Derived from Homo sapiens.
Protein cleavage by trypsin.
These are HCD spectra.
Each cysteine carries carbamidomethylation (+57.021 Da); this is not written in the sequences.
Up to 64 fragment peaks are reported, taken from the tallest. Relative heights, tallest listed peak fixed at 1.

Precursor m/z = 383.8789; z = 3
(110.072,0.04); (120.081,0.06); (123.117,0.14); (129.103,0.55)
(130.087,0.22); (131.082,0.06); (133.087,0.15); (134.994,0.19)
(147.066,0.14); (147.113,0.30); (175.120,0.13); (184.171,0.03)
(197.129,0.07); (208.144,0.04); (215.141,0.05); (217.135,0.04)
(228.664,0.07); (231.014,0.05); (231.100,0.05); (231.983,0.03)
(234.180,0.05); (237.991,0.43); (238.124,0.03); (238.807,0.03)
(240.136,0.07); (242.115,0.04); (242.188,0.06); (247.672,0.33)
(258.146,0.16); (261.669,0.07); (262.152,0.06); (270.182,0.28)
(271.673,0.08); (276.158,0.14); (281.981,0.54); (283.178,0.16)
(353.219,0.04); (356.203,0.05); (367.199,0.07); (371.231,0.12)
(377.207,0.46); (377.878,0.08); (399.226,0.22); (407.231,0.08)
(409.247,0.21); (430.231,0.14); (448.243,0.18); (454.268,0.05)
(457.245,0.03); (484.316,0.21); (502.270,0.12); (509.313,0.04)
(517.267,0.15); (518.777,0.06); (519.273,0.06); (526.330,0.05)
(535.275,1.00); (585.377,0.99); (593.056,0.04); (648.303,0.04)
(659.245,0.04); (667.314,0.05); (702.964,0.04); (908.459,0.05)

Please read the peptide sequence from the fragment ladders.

In neutral form, the 3+ precursor at m/z 383.8789 has a mass of 1148.615 Da.

y-ion series, C-terminus onward, starting at 19.018 (water plus a proton):
y1 147.113: +128.095 = K
y2 276.158: +129.045 = E
y3 377.207: +101.049 = T
y4 448.243: +71.036 = A
y5 535.275: +87.032 = S
Between the last y ion and the whole peptide (MH+): 614.35 = residues not identified by this step

Beginning at a proton (1.007), read the b ions from the N-terminus:
b2 242.188: +241.181 = perhaps K + L/I (order unknown)
b3 371.231: +129.043 = E
b4 484.316: +113.085 = L/I

b 484.316 plus y 535.275 differs from the neutral mass plus two protons by 131.04 = M

What the steps support is (241.181 Da)ELMSATEK; they leave the rest open. L stands for leucine or isoleucine, which have the same mass.

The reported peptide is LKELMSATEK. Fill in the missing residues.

241.181: LK, 241.179 by calculation
The peptide's calculated mass is 1148.611 Da.

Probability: 99%
Annotated peaks:
147.113: y1+
276.158: y2+
377.207: y3+
448.243: y4+
535.275: y5+
518.777: y9++
242.188: b2+
371.231: b3+
484.316: b4+
502.270: b9++
129.103: y1-H2O+
130.087: y1-NH3+
258.146: y2-H2O+
430.231: y4-H2O+
517.267: y5-H2O+
648.303: y6-H2O+
353.219: b3-H2O+
377.878: p-H2O+++